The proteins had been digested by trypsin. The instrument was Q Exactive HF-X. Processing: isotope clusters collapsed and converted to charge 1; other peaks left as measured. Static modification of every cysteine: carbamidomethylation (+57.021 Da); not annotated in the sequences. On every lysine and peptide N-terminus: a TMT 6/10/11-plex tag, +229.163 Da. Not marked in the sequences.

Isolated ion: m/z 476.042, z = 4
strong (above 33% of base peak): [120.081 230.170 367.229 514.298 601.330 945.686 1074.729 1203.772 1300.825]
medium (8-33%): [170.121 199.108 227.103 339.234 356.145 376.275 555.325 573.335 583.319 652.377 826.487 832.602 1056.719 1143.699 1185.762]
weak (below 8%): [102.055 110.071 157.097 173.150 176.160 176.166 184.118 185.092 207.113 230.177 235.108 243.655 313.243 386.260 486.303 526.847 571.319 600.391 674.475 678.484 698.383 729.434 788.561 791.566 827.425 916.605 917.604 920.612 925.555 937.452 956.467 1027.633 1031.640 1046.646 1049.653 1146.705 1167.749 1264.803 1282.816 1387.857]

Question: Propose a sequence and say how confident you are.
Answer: HFSPEELKVK, probability 99%

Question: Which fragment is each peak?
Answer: imm E = 102.055, imm H = 110.071, imm F = 120.081, internal-SP-CO = 157.097, b1++ = 184.118, internal-SP = 185.092, internal-PE-CO = 199.108, internal-FS-CO = 207.113, internal-PE = 227.103, tag ion = 230.170, internal-FS = 235.108, a1 = 339.234, internal-PEE = 356.145, b1 = 367.229, y1 = 376.275, a2 = 486.303, b2 = 514.298, a3 = 573.335, b3-H2O = 583.319, internal-ELK = 600.391, b3 = 601.330, b4 = 698.383, internal-EELK = 729.434, internal-PEELK = 826.487, b5 = 827.425, y3 = 832.602, internal-PEELKV = 925.555, y4 = 945.686, b6 = 956.467, y5-H2O = 1056.719, y5 = 1074.729, y6-H2O = 1185.762, y6 = 1203.772, y7-H2O = 1282.816, y7 = 1300.825, y8 = 1387.857

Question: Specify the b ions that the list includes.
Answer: b1, b2, b3, b4, b5 and b6.